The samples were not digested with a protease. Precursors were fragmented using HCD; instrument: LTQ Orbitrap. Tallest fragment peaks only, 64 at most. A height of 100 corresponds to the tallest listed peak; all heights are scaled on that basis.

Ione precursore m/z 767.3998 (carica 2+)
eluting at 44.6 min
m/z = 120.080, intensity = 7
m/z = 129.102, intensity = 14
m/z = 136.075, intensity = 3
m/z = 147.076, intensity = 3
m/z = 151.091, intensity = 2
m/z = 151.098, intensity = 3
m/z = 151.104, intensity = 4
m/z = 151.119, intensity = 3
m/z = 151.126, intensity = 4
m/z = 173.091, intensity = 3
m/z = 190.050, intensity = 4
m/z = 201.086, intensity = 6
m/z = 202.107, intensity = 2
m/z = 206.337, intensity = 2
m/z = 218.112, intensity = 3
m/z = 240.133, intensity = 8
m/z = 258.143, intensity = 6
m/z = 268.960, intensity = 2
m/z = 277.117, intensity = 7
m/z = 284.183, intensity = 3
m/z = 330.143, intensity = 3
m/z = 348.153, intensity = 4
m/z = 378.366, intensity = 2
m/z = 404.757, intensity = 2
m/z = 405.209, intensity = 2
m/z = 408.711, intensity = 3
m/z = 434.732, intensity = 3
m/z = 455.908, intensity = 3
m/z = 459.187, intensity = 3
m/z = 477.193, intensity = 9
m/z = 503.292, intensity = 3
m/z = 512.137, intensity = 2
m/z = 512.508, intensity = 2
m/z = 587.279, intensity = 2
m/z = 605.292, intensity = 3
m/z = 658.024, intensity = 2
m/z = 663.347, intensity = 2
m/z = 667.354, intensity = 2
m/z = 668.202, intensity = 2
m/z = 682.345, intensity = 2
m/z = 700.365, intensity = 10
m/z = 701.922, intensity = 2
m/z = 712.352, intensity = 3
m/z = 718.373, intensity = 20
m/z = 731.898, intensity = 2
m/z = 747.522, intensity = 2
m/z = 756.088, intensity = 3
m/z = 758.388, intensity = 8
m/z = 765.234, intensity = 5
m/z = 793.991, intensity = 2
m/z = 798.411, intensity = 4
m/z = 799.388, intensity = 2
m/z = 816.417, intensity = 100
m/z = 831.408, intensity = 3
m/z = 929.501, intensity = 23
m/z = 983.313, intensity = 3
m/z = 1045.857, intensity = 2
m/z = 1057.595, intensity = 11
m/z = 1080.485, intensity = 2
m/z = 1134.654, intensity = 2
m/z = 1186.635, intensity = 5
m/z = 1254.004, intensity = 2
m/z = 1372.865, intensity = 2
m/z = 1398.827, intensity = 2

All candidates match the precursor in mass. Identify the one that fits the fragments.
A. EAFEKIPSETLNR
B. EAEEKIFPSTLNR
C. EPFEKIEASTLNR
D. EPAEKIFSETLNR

Select A (EAFEKIPSETLNR). The counts of b and y ions that match are 12 for A, 6 for B, 1 for C and 1 for D.

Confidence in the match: 99%
Peak identities: [(503.29, "y4"), (816.42, "y7"), (408.71, "y7++"), (929.50, "y8"), (1057.60, "y9"), (1186.64, "y10"), (667.35, "y11++"), (201.09, "b2"), (348.15, "b3"), (477.19, "b4"), (605.29, "b5"), (718.37, "b6"), (799.39, "y7-NH3"), (330.14, "b3-H2O"), (459.19, "b4-H2O"), (587.28, "b5-H2O"), (700.37, "b6-H2O"), (173.09, "a2"), (758.39, "p-H2O++"), (240.13, "int(EK-H2O)"), (258.14, "int(EK)"), (277.12, "int(FE)"), (405.21, "int(FEK)"), (120.08, "F immonium")]